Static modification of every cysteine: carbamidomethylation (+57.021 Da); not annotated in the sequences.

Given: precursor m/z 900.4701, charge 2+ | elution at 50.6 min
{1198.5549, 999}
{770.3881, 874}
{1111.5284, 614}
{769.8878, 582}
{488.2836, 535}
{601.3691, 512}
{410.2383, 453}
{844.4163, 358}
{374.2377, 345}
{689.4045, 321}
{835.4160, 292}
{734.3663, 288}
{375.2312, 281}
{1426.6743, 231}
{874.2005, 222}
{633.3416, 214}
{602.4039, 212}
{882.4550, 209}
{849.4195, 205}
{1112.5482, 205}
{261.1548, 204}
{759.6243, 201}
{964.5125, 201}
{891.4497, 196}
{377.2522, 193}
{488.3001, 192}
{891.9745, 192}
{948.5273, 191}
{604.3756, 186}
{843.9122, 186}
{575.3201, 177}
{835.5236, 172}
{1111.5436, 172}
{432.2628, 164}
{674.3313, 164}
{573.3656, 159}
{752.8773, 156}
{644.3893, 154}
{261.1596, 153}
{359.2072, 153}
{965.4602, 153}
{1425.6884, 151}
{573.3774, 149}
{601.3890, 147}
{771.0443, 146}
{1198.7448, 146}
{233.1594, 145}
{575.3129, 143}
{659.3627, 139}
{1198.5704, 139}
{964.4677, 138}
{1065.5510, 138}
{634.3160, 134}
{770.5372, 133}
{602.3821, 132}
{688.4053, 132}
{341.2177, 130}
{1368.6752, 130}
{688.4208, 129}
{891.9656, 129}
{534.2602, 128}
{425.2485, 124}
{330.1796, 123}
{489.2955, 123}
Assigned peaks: 261.1596 b2, 341.2177 internal IGGL, 374.2377 b3, 375.2312 y3, 488.2836 b5, 573.3774 a6, 601.3691 b6, 688.4053 b7, 689.4045 b7 13C, 734.3663 y6, 769.8878 y14^2+, 770.3881 y14^2+ 13C, 835.4160 y7, 891.4497 p-NH3^2+, 964.4677 y8, 964.5125 b9, 1065.5510 b10, 1111.5284 y9, 1198.5549 y10, 1368.6752 y12, 1425.6884 y13
Best hit: LFIGGLSFETTEESLR via the M+1 peak
Estimated probability: 90%
Chemical formula: C81H127N19O27
Calculated mass: 1797.9149 Da
Cleavages seen: 10 of 15
Stretches of unproven order: L1-F2, T11-E13, S14-R16

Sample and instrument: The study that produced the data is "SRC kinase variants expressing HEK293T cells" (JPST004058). Biological source: Homo sapiens. Sample details: strain: HEK293T; material: cell lysate; extract: TiO2 phosphopeptide enrichment. Protease used: trypsin.